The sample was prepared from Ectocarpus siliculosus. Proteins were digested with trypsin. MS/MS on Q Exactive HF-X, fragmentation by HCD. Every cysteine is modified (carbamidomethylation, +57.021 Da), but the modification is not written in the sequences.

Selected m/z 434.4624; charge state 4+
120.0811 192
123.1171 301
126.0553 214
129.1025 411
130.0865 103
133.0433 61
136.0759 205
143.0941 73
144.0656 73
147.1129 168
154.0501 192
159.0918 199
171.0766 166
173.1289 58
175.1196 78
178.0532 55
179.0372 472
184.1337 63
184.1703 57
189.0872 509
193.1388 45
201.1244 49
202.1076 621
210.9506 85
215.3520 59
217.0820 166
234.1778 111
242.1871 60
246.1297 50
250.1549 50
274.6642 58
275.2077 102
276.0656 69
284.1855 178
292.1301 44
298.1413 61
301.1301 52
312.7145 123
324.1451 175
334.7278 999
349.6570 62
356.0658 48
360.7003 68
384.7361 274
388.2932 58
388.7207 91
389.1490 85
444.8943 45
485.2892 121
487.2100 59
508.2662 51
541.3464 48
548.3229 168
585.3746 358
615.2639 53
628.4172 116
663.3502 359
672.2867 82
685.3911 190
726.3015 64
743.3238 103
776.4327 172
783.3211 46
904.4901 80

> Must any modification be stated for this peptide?
No, nothing to report.

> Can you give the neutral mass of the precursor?
Using (m/z − 1.00728) × 4, the mass is 1733.820 Da.

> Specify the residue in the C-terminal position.
It is lysine (K).

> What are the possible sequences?
SEWHYQGALDCLKK [0.99]

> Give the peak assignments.
189.0872  a(2)
129.1025  y(1)-H2O
663.3502  y(5)
136.0759  imm Y
159.0918  imm W
776.4327  y(6)
147.1129  y(1)
548.3229  y(4)
217.0820  b(2)
130.0865  y(1)-NH3
275.2077  y(2)
388.7207  y(6)(2+)
389.1490  internal LDC
904.4901  y(8)
133.0433  imm C(cam)
487.2100  internal WHY
388.2932  y(3)
274.6642  y(4)(2+)
615.2639  internal WHYQ
508.2662  y(9)-NH3(2+)
444.8943  y(11)(3+)

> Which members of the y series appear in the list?
y1, y2, y3, y4, y5, y6, y8 and y11.